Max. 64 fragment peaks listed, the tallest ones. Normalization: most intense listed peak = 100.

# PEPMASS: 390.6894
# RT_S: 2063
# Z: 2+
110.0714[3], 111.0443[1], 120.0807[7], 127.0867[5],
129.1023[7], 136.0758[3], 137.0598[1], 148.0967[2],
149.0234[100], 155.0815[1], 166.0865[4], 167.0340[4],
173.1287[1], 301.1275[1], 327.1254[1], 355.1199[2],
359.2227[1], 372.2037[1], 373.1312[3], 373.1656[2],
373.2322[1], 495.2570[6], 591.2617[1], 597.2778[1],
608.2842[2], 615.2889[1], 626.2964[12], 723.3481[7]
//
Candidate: GPMKGGSF
Reliability: confident
Close rivals: none
Theoretical neutral mass: 779.3636 Da
Backbone bonds with an ion: 4 of 7
Source protein: Heterogeneous nuclear ribonucleoprotein A3 (HNRNPA3, P51991)
Position in protein: 344-351
Ions assigned: 120.0807 [imm F] | 127.0867 [a2] | 155.0815 [b2] | 166.0865 [y1] | 495.2570 [y5] | 597.2778 [b7-H2O] | 608.2842 [y6-H2O] | 615.2889 [b7] | 626.2964 [y6] | 723.3481 [y7]

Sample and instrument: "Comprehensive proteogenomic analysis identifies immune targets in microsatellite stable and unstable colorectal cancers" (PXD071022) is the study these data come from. Source species: Homo sapiens. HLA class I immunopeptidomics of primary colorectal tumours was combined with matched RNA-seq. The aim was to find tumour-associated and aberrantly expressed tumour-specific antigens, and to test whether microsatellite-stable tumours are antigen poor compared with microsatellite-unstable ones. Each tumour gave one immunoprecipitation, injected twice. Experimental condition: material: primary tumor tissue (colon); clinical group: mucinous adenocarcinoma; extract: HLA class I peptides (W6/32 immunoprecipitation). Prep note: protease digestion skipped. The experiment used Orbitrap Ascend as its mass spectrometer.